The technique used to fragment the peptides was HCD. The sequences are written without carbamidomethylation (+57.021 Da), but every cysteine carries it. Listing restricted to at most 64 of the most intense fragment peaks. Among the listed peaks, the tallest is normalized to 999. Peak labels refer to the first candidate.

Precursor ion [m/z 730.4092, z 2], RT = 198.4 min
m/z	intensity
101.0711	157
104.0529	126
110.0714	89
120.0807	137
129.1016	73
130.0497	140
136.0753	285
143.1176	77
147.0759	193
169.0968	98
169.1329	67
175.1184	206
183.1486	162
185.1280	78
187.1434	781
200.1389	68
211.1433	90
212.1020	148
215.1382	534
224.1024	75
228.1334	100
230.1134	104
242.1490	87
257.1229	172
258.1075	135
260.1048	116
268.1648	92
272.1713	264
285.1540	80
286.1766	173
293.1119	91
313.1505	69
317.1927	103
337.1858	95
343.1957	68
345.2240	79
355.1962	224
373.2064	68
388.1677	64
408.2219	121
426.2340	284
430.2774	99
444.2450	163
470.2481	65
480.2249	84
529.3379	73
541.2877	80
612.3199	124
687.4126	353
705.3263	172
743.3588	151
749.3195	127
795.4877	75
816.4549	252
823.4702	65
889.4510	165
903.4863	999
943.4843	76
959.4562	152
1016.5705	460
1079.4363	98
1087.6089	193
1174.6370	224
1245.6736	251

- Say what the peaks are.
  * 175.12 = y1
* 185.13 = LA internal
* 187.14 = a2
* 212.10 = ASA-H2O internal
* 215.14 = b2
* 230.11 = ASA internal
* 268.16 = b3-H2O
* 286.18 = b3
* 317.19 = y3
* 343.20 = LASA internal
* 355.20 = b4-H2O
* 373.21 = b4
* 426.23 = b5-H2O
* 430.28 = y4
* 444.25 = b5
* 529.34 = y5
* 687.41 = y7
* 816.45 = y8
* 903.49 = y9
* 1016.57 = y10
* 1087.61 = y11
* 1174.64 = y12
* 1245.67 = y13

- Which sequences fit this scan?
  TLASAISEGTVLAAR
P(correct): 0.99

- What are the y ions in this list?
  y1, y3, y4, y5, y7, y8, y9, y10, y11, y12 and y13.

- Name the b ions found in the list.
  b2, b3, b4 and b5.